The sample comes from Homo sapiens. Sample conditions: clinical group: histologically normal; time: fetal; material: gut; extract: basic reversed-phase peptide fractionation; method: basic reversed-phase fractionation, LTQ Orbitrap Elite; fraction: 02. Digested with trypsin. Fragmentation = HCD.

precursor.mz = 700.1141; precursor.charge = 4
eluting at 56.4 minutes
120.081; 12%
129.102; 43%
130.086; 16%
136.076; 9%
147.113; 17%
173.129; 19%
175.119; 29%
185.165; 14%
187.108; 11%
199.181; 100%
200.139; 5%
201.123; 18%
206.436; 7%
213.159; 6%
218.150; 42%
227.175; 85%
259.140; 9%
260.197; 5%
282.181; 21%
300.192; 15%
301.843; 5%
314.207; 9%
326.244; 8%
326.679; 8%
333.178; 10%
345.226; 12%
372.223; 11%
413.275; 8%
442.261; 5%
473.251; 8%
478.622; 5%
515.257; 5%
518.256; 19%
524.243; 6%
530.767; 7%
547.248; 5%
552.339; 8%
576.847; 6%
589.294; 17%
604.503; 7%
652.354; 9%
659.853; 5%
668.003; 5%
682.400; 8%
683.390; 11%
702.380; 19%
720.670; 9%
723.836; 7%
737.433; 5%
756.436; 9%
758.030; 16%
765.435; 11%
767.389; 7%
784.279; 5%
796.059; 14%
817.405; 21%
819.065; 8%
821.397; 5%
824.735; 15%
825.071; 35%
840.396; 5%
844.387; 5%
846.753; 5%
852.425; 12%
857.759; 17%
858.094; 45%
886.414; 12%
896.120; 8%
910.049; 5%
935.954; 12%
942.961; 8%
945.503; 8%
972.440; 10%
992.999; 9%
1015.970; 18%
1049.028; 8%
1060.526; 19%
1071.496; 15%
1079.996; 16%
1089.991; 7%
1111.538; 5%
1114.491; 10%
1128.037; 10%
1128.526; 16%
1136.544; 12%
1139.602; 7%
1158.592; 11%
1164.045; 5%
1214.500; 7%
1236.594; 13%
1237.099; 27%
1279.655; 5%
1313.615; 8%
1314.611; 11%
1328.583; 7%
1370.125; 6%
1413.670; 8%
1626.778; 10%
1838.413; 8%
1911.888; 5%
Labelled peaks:
  147.113 y1 +K
  218.150 y2 +A
  333.178 y3 +D
  518.256 y5 +GQ
  589.294 y6 +A
  702.380 y7 +L
  817.405 y8 +D
  945.503 y9 +K
  473.251 y9^2+
  1060.526 y10 +D
  530.767 y10^2+
  723.836 y14^2+
  1015.970 y19^2+
  1079.996 y20^2+ +Q
  1136.544 y21^2+ +L
  758.030 y21^3+
  1236.594 y23^2+ +SL
  824.735 y23^3+
  857.759 y24^3+ +V
  227.175 b2 +IL
  326.244 b3 +V
  413.275 b4 +S
  129.102 y1-18
  130.086 y1-17
  200.139 y2-18
  201.123 y2-17
  1071.496 y20-17^2+
  1128.037 y21-17^2+
  199.181 a2
  185.165 LV-28 internal
  187.108 VS internal
  213.159 LV internal
  282.181 LVS-18 internal
  300.192 LVS internal
  314.207 SLL internal
  825.071 y23^3+ M+1
  858.094 y24^3+ M+1
  1237.099 y23^2+ M+1
Hits:
1. ILVSLLQANRNEGDDVDKDLAGQDAK | 99%
Formula: C117H197N35O44
Theoretical neutral mass: 2796.4254 Da
Source protein: Annexin A13 (ANXA13, P27216)
Location: 151-176
Taxon: Homo sapiens
Measured neutral mass: 2796.427 Da